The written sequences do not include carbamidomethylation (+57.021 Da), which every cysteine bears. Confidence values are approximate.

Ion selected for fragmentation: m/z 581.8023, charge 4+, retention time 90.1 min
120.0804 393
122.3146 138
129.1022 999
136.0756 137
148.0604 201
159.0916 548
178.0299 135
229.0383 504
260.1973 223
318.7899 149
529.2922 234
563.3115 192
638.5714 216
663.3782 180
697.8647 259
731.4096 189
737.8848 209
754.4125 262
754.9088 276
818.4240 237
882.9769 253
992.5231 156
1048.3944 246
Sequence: KKFMLFREANELQQWINE
Estimated confidence: probable, 90%
Could also be: none
Modifications: none; Formula: C106H162N28O29S; Calculated monoisotopic mass: 2323.1783 Da; Precursor error: +0.8 ppm; Cleavages seen: 4 of 17; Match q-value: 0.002; Protein: Spectrin alpha chain, non-erythrocytic 1 (SPTAN1, Q13813); Protein positions: 1092-1109; Precursor neutral mass: 2323.180 Da
Assigned peaks: 120.0804 [imm F], 129.1022 [b2 2+], 148.0604 [y1], 159.0916 [imm W], 697.8647 [b11 2+], 754.4125 [b12 2+], 754.9088 [b12 2+ M+1]

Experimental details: The origin of the sample is Homo sapiens. Experimental condition: material: frontal cortex; clinical group: Alzheimer's disease. Digested with Lys-N. Instrument: Orbitrap Eclipse, HCD.